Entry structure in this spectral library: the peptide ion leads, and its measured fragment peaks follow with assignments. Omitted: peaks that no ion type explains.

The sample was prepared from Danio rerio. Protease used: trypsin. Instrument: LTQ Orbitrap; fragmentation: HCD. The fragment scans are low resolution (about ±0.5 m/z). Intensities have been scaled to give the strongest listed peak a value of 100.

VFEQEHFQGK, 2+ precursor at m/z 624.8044
Mz 120.22 Int 27 imm. F
Mz 129.15 Int 16 y1-H2O
Mz 204.26 Int 30 y2
Mz 219.23 Int 100 a2
Mz 247.13 Int 41 b2
Mz 314.23 Int 8 y3-H2O
Mz 315.25 Int 9 y3-NH3
Mz 332.28 Int 17 y3
Mz 376.19 Int 11 b3
Mz 479.27 Int 28 y4
Mz 492.83 Int 35 y8-H2O++
Mz 501.86 Int 26 y8++
Mz 575.42 Int 93 y9++
Mz 616.35 Int 50 y5
Mz 745.33 Int 30 y6
Mz 746.29 Int 10 y6 13C
Mz 770.33 Int 12 b6
Mz 855.42 Int 11 y7-H2O
Mz 873.37 Int 32 y7
Mz 874.37 Int 14 y7 13C
Mz 917.42 Int 10 b7
Mz 984.47 Int 19 y8-H2O
Mz 1002.45 Int 95 y8
Mz 1003.42 Int 30 y8 13C
Mz 1045.45 Int 12 b8
Mz 1046.51 Int 6 b8 13C
Mz 1102.51 Int 5 b9
Mz 1131.42 Int 3 y9-H2O
Mz 1132.50 Int 3 y9-NH3
Mz 1149.53 Int 22 y9
Mz 1150.52 Int 10 y9 13C
ID confidence: 99%

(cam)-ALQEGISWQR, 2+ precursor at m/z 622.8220
Mz 129.21 Int 5 b1
Mz 159.04 Int 4 imm. W
Mz 175.14 Int 8 y1
Mz 214.16 Int 100 a2
Mz 242.18 Int 26 b2
Mz 303.18 Int 6 y2
Mz 370.22 Int 11 b3
Mz 371.19 Int 2 b3 13C
Mz 489.27 Int 7 y3
Mz 493.29 Int 18 y8-H2O++
Mz 499.30 Int 4 b4
Mz 556.38 Int 5 b5
Mz 559.29 Int 3 y4-NH3
Mz 576.24 Int 28 y4
Mz 577.24 Int 6 y4 13C
Mz 689.32 Int 8 y5
Mz 746.39 Int 37 y6
Mz 747.37 Int 10 y6 13C
Mz 857.39 Int 3 y7-H2O
Mz 875.39 Int 52 y7
Mz 876.39 Int 18 y7 13C
Mz 985.43 Int 8 y8-H2O
Mz 986.44 Int 22 y8-NH3
Mz 987.51 Int 5 y8-NH3 13C
Mz 1003.47 Int 95 y8
Mz 1004.47 Int 35 y8 13C
Mz 1116.64 Int 9 y9
Mz 1117.63 Int 4 y9 13C
ID confidence: 85%

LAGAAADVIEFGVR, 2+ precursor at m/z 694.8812
Mz 157.10 Int 31 a2 or y1-H2O
Mz 175.09 Int 9 y1
Mz 185.13 Int 39 b2
Mz 242.10 Int 54 b3
Mz 285.17 Int 21 a4
Mz 313.21 Int 19 b4
Mz 331.31 Int 10 y3
Mz 356.22 Int 21 a5
Mz 384.18 Int 13 b5
Mz 410.21 Int 8 y7++
Mz 455.31 Int 6 b6
Mz 478.31 Int 26 y4
Mz 570.27 Int 14 b7
Mz 607.32 Int 29 y5
Mz 608.27 Int 7 y5 13C
Mz 720.39 Int 59 y6
Mz 721.33 Int 16 y6 13C
Mz 819.44 Int 45 y7
Mz 820.40 Int 16 y7 13C
Mz 934.46 Int 75 y8
Mz 935.49 Int 34 y8 13C
Mz 1005.50 Int 95 y9
Mz 1006.48 Int 36 y9 13C
Mz 1059.48 Int 3 y10-NH3
Mz 1076.56 Int 100 y10
Mz 1077.54 Int 47 y10 13C
Mz 1147.58 Int 20 y11
Mz 1148.63 Int 4 y11 13C
Mz 1204.59 Int 84 y12
Mz 1205.62 Int 34 y12 13C
Mz 1275.61 Int 13 y13
Mz 1276.69 Int 6 y13 13C
ID confidence: 99%

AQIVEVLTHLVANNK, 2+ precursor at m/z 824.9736
Mz 129.16 Int 11 y1-H2O
Mz 147.08 Int 11 y1
Mz 183.08 Int 14 b2-NH3
Mz 200.13 Int 100 b2
Mz 261.19 Int 13 y2
Mz 313.21 Int 60 b3
Mz 375.19 Int 10 y3
Mz 412.21 Int 14 b4
Mz 428.32 Int 7 y4-H2O
Mz 446.31 Int 25 y4
Mz 523.33 Int 12 b5-H2O
Mz 541.28 Int 26 b5
Mz 545.35 Int 11 y5
Mz 640.36 Int 17 b6
Mz 658.41 Int 13 y6
Mz 668.89 Int 21 y12++
Mz 725.44 Int 23 y13++ or a7
Mz 753.43 Int 9 b7
Mz 795.46 Int 21 y7
Mz 796.44 Int 11 y7 13C
Mz 816.00 Int 9 parent-H2O++
Mz 896.44 Int 31 y8
Mz 897.55 Int 17 y8 13C
Mz 963.57 Int 6 a9
Mz 991.60 Int 13 b9
Mz 992.64 Int 9 b9 13C
Mz 1009.57 Int 28 y9
Mz 1010.50 Int 13 y9 13C
Mz 1104.62 Int 8 b10
Mz 1108.65 Int 30 y10
Mz 1109.67 Int 12 y10 13C
Mz 1203.68 Int 28 b11
Mz 1204.67 Int 10 b11 13C
Mz 1237.71 Int 36 y11
Mz 1238.68 Int 21 y11 13C
Mz 1319.77 Int 9 y12-NH3
Mz 1336.70 Int 34 y12
Mz 1337.71 Int 25 y12 13C
Mz 1388.81 Int 5 b13
Mz 1431.83 Int 3 y13-H2O
Mz 1449.79 Int 21 y13
Mz 1450.80 Int 12 y13 13C
Mz 1502.91 Int 3 b14
ID confidence: 99%